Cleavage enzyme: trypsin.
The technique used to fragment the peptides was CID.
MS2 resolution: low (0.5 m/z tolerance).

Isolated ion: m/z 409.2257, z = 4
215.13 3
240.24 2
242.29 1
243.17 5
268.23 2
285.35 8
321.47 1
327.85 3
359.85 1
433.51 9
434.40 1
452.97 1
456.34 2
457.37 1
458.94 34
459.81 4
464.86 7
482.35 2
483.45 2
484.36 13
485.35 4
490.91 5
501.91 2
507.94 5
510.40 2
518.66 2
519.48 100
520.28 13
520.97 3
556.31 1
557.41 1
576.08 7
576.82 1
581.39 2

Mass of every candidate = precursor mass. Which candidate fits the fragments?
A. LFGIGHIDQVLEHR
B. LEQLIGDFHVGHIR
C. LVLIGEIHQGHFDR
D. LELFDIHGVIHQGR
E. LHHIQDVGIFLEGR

Answer: B (LEQLIGDFHVGHIR).

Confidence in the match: 0.99
Fragment ions: a2 (215.13); b2 (243.17); y7++ (433.51); a4 (456.34); b8++ (458.94); b4 (484.36); b4 isotope (485.35); y8++ (490.91); y9++ (519.48); y10++ (576.08)